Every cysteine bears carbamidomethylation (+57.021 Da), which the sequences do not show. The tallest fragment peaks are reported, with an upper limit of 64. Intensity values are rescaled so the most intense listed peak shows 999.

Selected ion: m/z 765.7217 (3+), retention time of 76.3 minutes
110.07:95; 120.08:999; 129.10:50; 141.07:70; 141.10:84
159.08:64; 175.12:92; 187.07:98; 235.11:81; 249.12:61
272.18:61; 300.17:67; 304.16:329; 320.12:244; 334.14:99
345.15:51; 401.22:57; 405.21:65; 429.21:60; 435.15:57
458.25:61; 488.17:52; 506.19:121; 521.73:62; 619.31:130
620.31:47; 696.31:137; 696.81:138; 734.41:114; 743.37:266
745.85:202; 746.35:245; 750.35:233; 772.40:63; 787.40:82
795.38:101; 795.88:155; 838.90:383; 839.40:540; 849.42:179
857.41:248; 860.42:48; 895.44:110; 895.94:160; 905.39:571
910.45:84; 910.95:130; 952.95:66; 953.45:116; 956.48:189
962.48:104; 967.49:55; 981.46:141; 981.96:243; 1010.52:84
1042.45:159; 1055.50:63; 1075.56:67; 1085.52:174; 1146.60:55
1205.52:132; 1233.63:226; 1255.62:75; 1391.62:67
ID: GAFSLTNLDDKNGLVMTQNTR
Estimated confidence: 0.90
PTMs: none
Molecular formula: C96H159N29O34S
Neutral mass: 2294.143 Da
Residues whose order the peaks leave open: G1-F3, S4-L5, T6-L14, T17-T20
What each peak is: 175.12 [y1] | 619.31 [y5] | 750.35 [y6] | 849.42 [y7] | 910.45 [y16(2+)] | 1010.52 [y18(2+)] | 345.15 [b4-H2O] | 300.17 [internal-KNG] | 401.22 [internal-GLVM] | 120.08 [immonium F] | 910.95 [y16(2+) 13C]
Looks chimeric with: ADFGDLSVVSVYHPSGTSGDER, charge 3, m/z 765.69; its peaks: 187.07 [b2] | 304.16 [y2] | 334.14 [b3] | 506.19 [b5] | 905.39 [y9] | 1042.45 [y10] | 1205.52 [y11] | 1391.62 [y13]

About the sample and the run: Proteolysis: trypsin. Spectra from Orbitrap Exploris 480, fragmentation method HCD.